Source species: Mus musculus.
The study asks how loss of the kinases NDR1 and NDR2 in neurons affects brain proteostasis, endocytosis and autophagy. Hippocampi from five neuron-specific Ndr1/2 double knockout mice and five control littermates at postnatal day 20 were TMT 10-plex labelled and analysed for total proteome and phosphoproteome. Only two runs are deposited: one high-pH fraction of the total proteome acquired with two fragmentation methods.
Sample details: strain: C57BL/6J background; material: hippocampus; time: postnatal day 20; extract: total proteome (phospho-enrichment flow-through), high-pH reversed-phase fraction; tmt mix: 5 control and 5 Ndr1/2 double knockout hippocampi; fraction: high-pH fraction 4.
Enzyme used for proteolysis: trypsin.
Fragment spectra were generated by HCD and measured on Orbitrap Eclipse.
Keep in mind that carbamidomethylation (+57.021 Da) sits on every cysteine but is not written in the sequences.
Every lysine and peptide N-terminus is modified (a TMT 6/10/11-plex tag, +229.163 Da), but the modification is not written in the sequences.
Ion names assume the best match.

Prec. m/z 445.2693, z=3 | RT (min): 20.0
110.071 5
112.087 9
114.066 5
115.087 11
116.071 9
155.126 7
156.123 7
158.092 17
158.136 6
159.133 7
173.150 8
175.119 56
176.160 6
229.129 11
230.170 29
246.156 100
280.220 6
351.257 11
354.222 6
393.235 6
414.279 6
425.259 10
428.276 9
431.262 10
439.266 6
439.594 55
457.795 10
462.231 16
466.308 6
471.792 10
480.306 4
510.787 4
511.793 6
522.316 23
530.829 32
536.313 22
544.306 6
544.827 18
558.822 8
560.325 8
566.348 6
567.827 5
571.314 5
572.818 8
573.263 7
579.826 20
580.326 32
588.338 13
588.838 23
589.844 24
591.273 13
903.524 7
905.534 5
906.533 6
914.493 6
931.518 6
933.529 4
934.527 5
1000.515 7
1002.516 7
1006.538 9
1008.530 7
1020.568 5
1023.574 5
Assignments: 175.119 y1 +R | 246.156 y2 +A | 462.231 y4 +SE | 591.273 y5 +E | 480.306 b4++ | 544.827 b5++ +E | 158.092 y1-NH3 | 229.129 y2-NH3 | 573.263 y5-H2O | 428.276 b3-NH3++ | 471.792 b4-NH3++ | 536.313 b5-NH3++ | 439.266 prec-H2O+++ | 439.594 prec-NH3+++ | 112.087 immonium R-NH3 | 230.170 cleaved tag
Peptide: KRESEAR, secure
Calculated monoisotopic mass: 1332.7879 Da
Error: -1.4 ppm
Bond coverage: 5 of 6
Protein match: Sorting nexin-1 (Snx1, Q9WV80)
Residues: 430-436
Organism: Mus musculus
Observed mass: 1332.786 Da
Residues whose order the peaks leave open: K1-R2